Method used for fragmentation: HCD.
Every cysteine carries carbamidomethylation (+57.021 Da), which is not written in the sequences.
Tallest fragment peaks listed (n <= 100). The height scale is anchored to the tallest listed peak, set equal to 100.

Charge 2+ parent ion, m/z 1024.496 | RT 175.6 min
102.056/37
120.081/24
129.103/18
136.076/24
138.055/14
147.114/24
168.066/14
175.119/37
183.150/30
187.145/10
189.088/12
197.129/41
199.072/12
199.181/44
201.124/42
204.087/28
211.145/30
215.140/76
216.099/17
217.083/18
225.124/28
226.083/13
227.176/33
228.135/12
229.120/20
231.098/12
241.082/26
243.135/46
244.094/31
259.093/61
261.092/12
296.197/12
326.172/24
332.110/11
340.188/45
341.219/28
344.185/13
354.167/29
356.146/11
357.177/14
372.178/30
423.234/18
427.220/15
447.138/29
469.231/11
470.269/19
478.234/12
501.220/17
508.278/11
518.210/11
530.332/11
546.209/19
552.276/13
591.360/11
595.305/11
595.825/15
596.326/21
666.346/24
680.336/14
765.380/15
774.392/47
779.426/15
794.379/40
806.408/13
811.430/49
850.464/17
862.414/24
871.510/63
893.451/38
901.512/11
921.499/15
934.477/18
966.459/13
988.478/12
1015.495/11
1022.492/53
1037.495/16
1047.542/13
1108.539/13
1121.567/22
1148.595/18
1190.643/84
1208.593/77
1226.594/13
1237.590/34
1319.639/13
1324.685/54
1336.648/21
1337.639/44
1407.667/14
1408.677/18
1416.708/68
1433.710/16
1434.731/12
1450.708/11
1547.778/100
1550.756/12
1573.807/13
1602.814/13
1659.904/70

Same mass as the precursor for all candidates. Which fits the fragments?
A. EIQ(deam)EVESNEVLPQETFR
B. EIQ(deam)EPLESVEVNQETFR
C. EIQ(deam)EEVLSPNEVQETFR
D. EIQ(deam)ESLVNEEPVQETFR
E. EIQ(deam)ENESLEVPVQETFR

EIQ(deam)EPLESVEVNQETFR (B). b and y ions matched to peaks: 10 for A, 16 for B, 11 for C, 9 for D and 10 for E.

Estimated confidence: 99%
Fragment annotation: a1 at 102.056; immonium F at 120.081; y1 at 175.119; a2 at 215.140; b2-H2O at 225.124; b2 at 243.135; EPL internal at 340.188; a3 at 344.185; b3-H2O at 354.167; Q(deam)EP internal at 356.146; b3 at 372.178; y3 at 423.234; PLES internal at 427.220; IQ(deam)EP internal at 469.231; b4 at 501.220; y4 at 552.276; y5 at 680.336; y13-H2O^2 at 765.380; y13^2 at 774.392; y6 at 794.379; y7 at 893.451; parent-H2O^2 at 1015.495; y8 at 1022.492; y9 at 1121.567; y10 at 1208.593; b11-NH3 at 1237.590; y11-H2O at 1319.639; y11 at 1337.639; y12-NH3 at 1433.710; y12 at 1450.708; y13 at 1547.778